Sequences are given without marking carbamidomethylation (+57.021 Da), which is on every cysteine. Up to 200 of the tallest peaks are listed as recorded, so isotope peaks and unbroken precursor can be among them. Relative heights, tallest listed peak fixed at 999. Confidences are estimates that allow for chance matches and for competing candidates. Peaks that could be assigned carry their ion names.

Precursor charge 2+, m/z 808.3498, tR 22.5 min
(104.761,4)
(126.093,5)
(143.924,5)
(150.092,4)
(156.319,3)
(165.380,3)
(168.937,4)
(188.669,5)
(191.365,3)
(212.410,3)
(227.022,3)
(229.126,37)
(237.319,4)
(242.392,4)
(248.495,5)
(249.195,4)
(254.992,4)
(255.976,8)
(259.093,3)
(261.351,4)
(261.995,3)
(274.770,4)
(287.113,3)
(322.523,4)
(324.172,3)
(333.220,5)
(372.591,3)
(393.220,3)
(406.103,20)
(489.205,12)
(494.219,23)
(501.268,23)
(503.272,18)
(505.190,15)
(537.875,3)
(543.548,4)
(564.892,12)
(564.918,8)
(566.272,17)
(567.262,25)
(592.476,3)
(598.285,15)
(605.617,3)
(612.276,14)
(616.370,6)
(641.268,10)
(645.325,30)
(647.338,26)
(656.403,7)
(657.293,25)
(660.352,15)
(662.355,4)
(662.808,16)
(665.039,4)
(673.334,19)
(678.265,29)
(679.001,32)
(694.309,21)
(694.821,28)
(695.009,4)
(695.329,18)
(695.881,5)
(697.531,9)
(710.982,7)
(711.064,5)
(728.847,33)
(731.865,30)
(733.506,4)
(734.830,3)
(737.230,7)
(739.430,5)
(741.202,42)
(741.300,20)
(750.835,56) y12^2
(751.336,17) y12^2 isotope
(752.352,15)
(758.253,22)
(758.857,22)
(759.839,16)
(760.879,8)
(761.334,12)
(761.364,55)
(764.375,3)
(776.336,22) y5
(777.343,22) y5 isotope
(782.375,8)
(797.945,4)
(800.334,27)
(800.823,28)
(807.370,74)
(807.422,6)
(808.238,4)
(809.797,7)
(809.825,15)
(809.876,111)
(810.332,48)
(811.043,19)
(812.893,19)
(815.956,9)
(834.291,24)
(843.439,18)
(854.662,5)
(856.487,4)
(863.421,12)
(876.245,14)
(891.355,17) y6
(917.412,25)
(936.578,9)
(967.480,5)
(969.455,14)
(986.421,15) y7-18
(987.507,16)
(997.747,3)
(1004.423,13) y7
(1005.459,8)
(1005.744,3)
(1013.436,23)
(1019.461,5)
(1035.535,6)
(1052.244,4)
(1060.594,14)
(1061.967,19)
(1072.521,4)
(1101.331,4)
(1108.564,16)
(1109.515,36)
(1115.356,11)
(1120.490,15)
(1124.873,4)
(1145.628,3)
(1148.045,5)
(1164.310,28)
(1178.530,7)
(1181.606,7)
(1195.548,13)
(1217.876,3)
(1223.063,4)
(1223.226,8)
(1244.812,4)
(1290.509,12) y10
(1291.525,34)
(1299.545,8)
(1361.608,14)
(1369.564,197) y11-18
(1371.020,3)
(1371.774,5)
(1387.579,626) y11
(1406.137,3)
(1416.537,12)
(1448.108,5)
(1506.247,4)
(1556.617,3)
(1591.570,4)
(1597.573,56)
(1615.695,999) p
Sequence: DLPNGDIDEY(ph)EKK
Confidence in the match: confident
Next best: none close
Modified residues: phosphorylation on Y10
Calculated monoisotopic mass: 1614.6814 Da
Mass error: +2.2 ppm
Share of listed intensity explained: 51%
Bond coverage: 6 of 12
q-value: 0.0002
Protein: ATP-dependent RNA helicase DDX50 (DDX50, Q9BQ39)
Residues: 95-107
Species: Homo sapiens
Stretches of unproven order: N4-D6, E9-K13

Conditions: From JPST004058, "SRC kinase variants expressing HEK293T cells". Taxonomy: Homo sapiens. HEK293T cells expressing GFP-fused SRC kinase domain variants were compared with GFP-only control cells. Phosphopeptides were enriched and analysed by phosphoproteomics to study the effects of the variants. Conditions of this sample: strain: HEK293T; material: cell lysate; extract: TiO2 phosphopeptide enrichment. The enzyme used for digestion was trypsin.